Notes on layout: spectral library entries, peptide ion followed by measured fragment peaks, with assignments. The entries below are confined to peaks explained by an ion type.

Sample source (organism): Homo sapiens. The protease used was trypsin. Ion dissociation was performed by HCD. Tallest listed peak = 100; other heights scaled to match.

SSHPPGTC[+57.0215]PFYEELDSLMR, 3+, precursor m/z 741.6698
102.056;6 imm. E
110.072;20 imm. H
120.081;18 imm. F
133.043;7 imm. C(cam)
136.076;67 imm. Y
175.119;20 y1
245.129;20 y4-NH3 2+
265.118;6 internal YE-CO
293.113;17 internal YE
306.158;15 y2
312.130;6 b3
408.194;7 internal PFY
412.672;7 b8 2+
419.244;14 y3
461.198;21 b9 2+
506.277;41 y4
513.213;8 internal PPGTC[+57.0215]
534.734;15 b10 2+
607.257;6 b11-H2O 2+
616.266;5 b11 2+
616.765;7 b11 2+ M+1
621.303;77 y5
680.783;13 b12 2+
700.335;15 y11 2+
700.832;19 y11 2+ M+1
734.389;64 y6
745.305;17 b13 2+
796.343;6 a8
806.326;8 b8-H2O
824.337;61 b8
863.428;75 y7
956.431;8 y16 2+
974.460;14 y8-H2O
992.472;100 y8
1068.457;52 b10
1137.519;5 y9-H2O
1155.535;65 y9
1231.512;9 b11
1302.607;5 y10
1399.648;8 y11
Conf.: firm

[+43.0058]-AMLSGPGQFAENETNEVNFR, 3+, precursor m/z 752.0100
101.071;8 imm. Q
102.055;8 imm. E
104.053;70 imm. M
115.050;8 b1
120.081;22 imm. F
173.128;7 internal LS-CO
175.119;22 y1
201.123;18 internal LS
216.098;5 internal TN
218.095;15 a2
226.082;5 internal EN-H2O
244.092;8 internal EN
246.090;100 b2
283.140;19 internal PGQ
322.187;12 y2
331.179;11 a3
332.161;6 internal MLS
340.160;8 internal GPGQ
359.174;46 b3
436.230;25 y3
446.207;14 b4
485.216;7 b5-H2O
535.299;21 y4
664.341;11 y5
778.383;19 y6
867.890;7 y15-NH3 2+
876.401;22 y15 2+
879.429;31 y7
904.913;13 y16 2+
948.427;7 y17 2+
1008.474;10 y8
1122.513;17 y9
1251.560;13 y10
1322.598;16 y11
1469.663;10 y12
Conf.: firm